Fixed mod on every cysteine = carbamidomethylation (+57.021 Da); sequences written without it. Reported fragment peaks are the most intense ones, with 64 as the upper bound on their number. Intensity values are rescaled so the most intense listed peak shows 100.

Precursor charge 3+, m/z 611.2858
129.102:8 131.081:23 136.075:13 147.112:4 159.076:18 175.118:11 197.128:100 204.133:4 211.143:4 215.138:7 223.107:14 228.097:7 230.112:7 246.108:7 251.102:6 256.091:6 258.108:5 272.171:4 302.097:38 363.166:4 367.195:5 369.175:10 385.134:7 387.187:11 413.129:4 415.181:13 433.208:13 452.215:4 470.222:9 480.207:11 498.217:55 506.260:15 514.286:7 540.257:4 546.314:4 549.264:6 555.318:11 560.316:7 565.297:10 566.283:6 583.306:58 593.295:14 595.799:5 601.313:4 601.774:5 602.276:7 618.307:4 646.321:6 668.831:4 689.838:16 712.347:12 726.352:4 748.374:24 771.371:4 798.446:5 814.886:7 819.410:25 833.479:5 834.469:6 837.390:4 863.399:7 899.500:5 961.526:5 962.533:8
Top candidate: unassigned
Precursor neutral mass: 1830.836 Da

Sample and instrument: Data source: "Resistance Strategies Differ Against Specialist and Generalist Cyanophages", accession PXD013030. Experimental condition: organism: Synechococcus; treatment: cyanophage infection. Cleavage enzyme: trypsin. Fragment spectra were generated by HCD and measured on Q Exactive.